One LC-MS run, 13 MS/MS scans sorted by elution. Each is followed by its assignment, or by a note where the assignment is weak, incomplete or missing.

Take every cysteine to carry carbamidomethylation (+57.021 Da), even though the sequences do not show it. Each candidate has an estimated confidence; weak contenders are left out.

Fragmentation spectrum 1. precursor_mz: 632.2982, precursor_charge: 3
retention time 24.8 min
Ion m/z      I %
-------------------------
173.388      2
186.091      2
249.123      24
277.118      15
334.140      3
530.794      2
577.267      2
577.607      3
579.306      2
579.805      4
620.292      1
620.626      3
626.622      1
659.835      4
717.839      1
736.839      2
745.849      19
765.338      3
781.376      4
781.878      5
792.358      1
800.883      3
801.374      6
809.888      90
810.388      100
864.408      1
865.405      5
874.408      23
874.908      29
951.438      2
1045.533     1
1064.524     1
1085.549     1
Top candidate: FEGAGDEEMRRPLMEK
How sure: good
Lower-ranked matches: n/a
Modifications: none
Formula: C79H127N23O27S2
Cleavages seen: 5 of 15
Measured neutral mass: 1893.873 Da
Order not fixed by the main ion series: A4-D6, M9-K16
Ion assignments:
a2 249.123
b2 277.118
b3 334.140
y8++ 530.794
prec-NH3+++ 626.622
y10++ 659.835
y13++ 781.376
y13++ iso1 781.878
y14-H2O++ 800.883
y14++ 809.888
y14++ iso1 810.388
y15-H2O++ 865.405
y15++ 874.408
y15++ iso1 874.908

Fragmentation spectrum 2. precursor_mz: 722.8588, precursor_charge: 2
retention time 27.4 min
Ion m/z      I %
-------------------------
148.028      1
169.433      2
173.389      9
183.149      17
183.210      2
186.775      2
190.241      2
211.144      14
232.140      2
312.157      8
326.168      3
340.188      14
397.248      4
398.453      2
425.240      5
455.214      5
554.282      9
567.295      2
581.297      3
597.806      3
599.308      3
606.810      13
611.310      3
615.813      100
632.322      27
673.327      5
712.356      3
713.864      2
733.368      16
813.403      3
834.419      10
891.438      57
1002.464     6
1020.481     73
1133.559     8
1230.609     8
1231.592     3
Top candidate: VDPIEGTTPTAMGR
How sure: firm
Lower-ranked matches: n/a
Modifications: none
Formula: C60H101N17O22S
Cleavages seen: 9 of 13
Measured neutral mass: 1443.703 Da
Order not fixed by the main ion series: P9-M12, G13-R14
Ion assignments:
internal PI-CO 183.149
internal PI 211.144
y2 232.140
b3 312.157
internal PIE 340.188
a4 397.248
b4 425.240
internal DPIE 455.214
b5 554.282
internal PIEGTT 599.308
y12-H2O++ 606.810
b6 611.310
y12++ 615.813
y6 632.322
y13++ 673.327
b7 712.356
prec-H2O++ 713.864
y7 733.368
b8 813.403
y8 834.419
y9 891.438
y10-H2O 1002.464
y10 1020.481
y11 1133.559
y12 1230.609

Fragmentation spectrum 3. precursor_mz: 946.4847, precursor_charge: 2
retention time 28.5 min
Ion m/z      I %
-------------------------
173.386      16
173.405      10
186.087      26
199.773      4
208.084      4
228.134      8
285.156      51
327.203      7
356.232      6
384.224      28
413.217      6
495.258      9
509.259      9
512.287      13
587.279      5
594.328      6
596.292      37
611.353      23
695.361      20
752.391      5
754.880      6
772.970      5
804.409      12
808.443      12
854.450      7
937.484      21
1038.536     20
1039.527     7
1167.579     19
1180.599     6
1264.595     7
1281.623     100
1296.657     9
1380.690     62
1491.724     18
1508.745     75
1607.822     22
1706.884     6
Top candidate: GQVVQVNQ(deam)TELVSSSSTK
How sure: firm
Lower-ranked matches: n/a
Modifications: deamidation on Q8
Formula: C78H134N22O32
Cleavages seen: 12 of 17
Measured neutral mass: 1890.955 Da
Order not fixed by the main ion series: G1-Q2, S14-K18
Ion assignments:
b2 186.087
internal QV 228.134
b3 285.156
internal QVV 327.203
a4 356.232
b4 384.224
b5-NH3 495.258
y5 509.259
b5 512.287
b6-NH3 594.328
y6 596.292
b6 611.353
y7 695.361
y14++ 754.880
y15++ 804.409
y8 808.443
b8 854.450
y9 937.484
y10 1038.536
y11 1167.579
b11-NH3 1180.599
y12-NH3 1264.595
y12 1281.623
y13 1380.690
y14-NH3 1491.724
y14 1508.745
y15 1607.822
y16 1706.884

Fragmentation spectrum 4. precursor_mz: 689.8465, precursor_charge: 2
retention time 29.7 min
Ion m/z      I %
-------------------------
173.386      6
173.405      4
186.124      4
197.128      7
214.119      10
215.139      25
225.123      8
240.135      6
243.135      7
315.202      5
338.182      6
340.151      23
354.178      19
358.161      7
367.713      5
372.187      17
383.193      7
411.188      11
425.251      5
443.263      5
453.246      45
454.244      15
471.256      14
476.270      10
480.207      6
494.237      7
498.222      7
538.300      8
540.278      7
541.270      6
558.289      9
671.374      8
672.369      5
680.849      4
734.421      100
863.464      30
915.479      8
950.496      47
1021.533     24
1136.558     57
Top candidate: EIDASQ(deam)PVSIYR
How sure: firm
Lower-ranked matches: n/a
Modifications: deamidation on Q6
Formula: C60H95N15O22
Cleavages seen: 7 of 11
Measured neutral mass: 1377.678 Da
Order not fixed by the main ion series: E1-I2, P7-V8, S9-I10, Y11-R12
Ion assignments:
internal PV 197.128
a2 215.139
b2-H2O 225.123
b2 243.135
y2 338.182
b3-H2O 340.151
b3 358.161
y6++ 367.713
b4-H2O 411.188
b5-H2O 498.222
y4 538.300
y6 734.421
y7 863.464
y8 950.496
y9 1021.533
y10 1136.558

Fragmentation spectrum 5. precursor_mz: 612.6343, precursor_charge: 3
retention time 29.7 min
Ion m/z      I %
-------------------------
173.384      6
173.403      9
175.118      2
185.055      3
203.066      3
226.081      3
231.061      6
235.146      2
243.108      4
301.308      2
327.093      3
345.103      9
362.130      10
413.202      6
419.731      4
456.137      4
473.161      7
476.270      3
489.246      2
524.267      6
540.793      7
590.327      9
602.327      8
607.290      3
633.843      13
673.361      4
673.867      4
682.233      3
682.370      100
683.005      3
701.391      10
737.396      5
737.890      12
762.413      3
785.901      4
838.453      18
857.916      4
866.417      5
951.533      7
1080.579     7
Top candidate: DDNQPSVEIHVLQGER
How sure: firm
Lower-ranked matches: n/a
Modifications: none
Formula: C76H122N24O29
Cleavages seen: 12 of 15
Measured neutral mass: 1834.881 Da
Order not fixed by the main ion series: Q13-E15
Ion assignments:
y1 175.118
a2 203.066
b2 231.061
internal NQ 243.108
b3-H2O 327.093
b3 345.103
internal PSVE 413.202
y7++ 419.731
b4-NH3 456.137
b4 473.161
y8++ 476.270
y4 489.246
y9++ 540.793
y10++ 590.327
y5 602.327
y11++ 633.843
y12-H2O++ 673.361
y12-NH3++ 673.867
y12++ 682.370
y6 701.391
y13-H2O++ 737.396
y13-NH3++ 737.890
y7 838.453
y8 951.533
y9 1080.579

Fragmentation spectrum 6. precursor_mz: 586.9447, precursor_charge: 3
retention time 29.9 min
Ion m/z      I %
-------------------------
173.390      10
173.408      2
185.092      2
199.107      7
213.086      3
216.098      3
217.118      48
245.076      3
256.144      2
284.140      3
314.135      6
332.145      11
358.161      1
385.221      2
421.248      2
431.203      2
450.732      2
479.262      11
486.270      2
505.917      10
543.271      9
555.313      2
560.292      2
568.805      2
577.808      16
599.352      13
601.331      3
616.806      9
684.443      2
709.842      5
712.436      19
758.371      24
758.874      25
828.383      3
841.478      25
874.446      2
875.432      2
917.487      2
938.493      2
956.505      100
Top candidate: NEPWFPGDEQVERR
How sure: good
Lower-ranked matches: n/a
Modifications: none
Formula: C77H111N23O25
Cleavages seen: 4 of 13
Measured neutral mass: 1757.812 Da
Order not fixed by the main ion series: N1-E2, P6-R14
Ion assignments:
a2 216.098
y12+++ 505.917
y9++ 543.271
y10++ 616.806
y11++ 709.842
y12++ 758.371
y12++ iso1 758.874

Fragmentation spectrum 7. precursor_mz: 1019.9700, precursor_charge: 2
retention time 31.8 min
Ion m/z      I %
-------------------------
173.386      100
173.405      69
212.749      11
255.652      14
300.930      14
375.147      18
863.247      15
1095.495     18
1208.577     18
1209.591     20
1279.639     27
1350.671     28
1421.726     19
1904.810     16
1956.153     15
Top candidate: SDEQGTAAAIDNTDFQLSR
How sure: good
Lower-ranked matches: n/a
Modifications: none
Formula: C83H131N25O35
Cleavages seen: 5 of 18
Measured neutral mass: 2037.925 Da
Order not fixed by the main ion series: S1-T6, D11-R19
Ion assignments:
y9 1095.495
y10 1208.577
y11 1279.639
y12 1350.671
y13 1421.726

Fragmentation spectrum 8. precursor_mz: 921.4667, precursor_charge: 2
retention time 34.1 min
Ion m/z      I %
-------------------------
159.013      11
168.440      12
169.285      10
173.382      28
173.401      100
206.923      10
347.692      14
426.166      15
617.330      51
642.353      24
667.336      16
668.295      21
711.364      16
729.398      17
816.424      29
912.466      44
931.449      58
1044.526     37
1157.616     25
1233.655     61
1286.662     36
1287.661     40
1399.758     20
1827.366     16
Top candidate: QADQLELIDSSPQ(deam)QLR
How sure: tentative
Lower-ranked matches: QADQLELIDSSPQQ(deam)LR, tentative
The site of the modification is ambiguous.
Measured neutral mass: 1840.919 Da
Ion assignments (best match):
b4-NH3 426.166
y5 642.353
b6-NH3 668.295
y6 729.398
y7 816.424
prec-H2O++ 912.466
y8 931.449
y9 1044.526
y10 1157.616
y11 1286.662
y11 iso1 1287.661
y12 1399.758

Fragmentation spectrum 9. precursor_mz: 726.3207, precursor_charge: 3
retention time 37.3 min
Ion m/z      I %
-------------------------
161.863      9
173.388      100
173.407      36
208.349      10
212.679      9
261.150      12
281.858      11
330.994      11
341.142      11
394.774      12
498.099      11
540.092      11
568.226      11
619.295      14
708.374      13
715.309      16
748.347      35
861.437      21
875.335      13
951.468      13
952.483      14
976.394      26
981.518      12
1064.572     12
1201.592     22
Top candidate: DDSHIFCTPDQLEDELSR
How sure: good
Lower-ranked matches: n/a
Modifications: only the fixed ones
Formula: C90H137N25O36S
Cleavages seen: 7 of 17
Measured neutral mass: 2175.940 Da
Order not fixed by the main ion series: D1-I5, P9-Q11, D14-R18
Ion assignments:
b5 568.226
y5 619.295
b6 715.309
y6 748.347
y7 861.437
b7 875.335
b8 976.394
y10 1201.592

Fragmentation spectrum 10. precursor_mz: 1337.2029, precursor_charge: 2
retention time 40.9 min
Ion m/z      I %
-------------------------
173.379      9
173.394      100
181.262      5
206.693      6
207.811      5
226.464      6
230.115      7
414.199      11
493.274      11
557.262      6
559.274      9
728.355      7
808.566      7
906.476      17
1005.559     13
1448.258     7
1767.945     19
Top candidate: LSHQQQLAVSAYVASLAPGGPAIPSPN
How sure: tentative
Lower-ranked matches: n/a
Measured neutral mass: 2672.391 Da
Ion assignments:
y2 230.115
y4 414.199
b8 906.476
b9 1005.559
b17 1767.945

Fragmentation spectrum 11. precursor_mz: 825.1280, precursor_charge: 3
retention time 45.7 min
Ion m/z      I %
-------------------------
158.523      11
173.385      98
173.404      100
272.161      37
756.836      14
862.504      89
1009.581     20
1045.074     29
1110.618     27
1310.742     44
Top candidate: TAVLPSGPVNNISLTFPVAYAITK
How sure: good
Lower-ranked matches: n/a
Modifications: none
Formula: C115H185N27O33
Cleavages seen: 6 of 23
Measured neutral mass: 2472.362 Da
Order not fixed by the main ion series: T1-V3, P5-I12, S13-L14, P17-K24
Ion assignments:
b3 272.161
y8 862.504
y9 1009.581
y20++ 1045.074
y10 1110.618
y12 1310.742

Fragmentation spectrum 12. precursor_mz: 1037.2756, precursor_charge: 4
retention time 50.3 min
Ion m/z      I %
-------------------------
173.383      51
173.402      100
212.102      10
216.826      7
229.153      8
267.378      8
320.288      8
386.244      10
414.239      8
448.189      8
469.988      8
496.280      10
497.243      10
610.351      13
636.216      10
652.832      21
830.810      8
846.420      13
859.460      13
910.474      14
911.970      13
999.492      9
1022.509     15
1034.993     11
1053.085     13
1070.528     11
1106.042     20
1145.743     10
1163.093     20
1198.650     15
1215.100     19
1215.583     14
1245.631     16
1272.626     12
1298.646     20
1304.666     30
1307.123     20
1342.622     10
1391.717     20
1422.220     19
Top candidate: VSNLPVN(deam)GQPSATVWSALLAAAAQHQ(deam)LDPNAYSYIYVSK
How sure: speculative
Lower-ranked matches: VSNLPVN(deam)GQPSATVWSALLAAAAQ(deam)HQLDPNAYSYIYVSK, speculative; VSNLPVNGQ(deam)PSATVWSALLAAAAQHQ(deam)LDPNAYSYIYVSK, speculative; VSNLPVNGQ(deam)PSATVWSALLAAAAQ(deam)HQLDPNAYSYIYVSK, speculative
The site of the modification is ambiguous.
Measured neutral mass: 4145.073 Da
Ion assignments (best match):
a4 386.244
b4 414.239
y4 496.280
b6 610.351
y11++ 652.832
y7 859.460
b9 910.474
y17++ 999.492
y8 1022.509
y18++ 1034.993
y19++ 1070.528
y20++ 1106.042
y23-H2O++ 1245.631
b26-H2O++ 1298.646
y11 1304.666

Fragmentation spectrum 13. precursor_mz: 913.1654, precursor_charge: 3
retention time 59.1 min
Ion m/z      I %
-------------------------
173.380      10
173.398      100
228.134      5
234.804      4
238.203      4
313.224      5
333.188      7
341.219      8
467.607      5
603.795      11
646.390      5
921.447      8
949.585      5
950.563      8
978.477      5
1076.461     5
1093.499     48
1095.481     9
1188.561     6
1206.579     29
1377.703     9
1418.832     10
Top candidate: IGGIPVVLAELLDAGLLN(deam)GDCLTVTGR
How sure: good
Lower-ranked matches: n/a
Modifications: deamidation on N18
Formula: C120H205N31O39S
Cleavages seen: 10 of 26
Measured neutral mass: 2736.474 Da
Order not fixed by the main ion series: I1-G3, P5-E10, L11-G15, D20-C21, L22-V24, T25-R27
Ion assignments:
b3 228.134
a4 313.224
y3 333.188
b4 341.219
y11++ 603.795
y6 646.390
y8 921.447
b10 949.585
y9 978.477
y10-NH3 1076.461
y10 1093.499
y11-H2O 1188.561
y11 1206.579
b15 1418.832

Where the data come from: Derived from Ferrimicrobium acidiphilum DSM 19497. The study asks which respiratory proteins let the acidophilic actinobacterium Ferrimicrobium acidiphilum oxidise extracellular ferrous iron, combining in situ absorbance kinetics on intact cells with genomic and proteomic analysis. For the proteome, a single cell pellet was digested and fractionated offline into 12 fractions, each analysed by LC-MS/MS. Sample details: run type: fraction series; strain: DSM 19497; material: cells; fraction: basic reverse phase fraction 05. The protein sample was treated with trypsin for digestion. MS2 spectra: HCD, acquired on Orbitrap Fusion.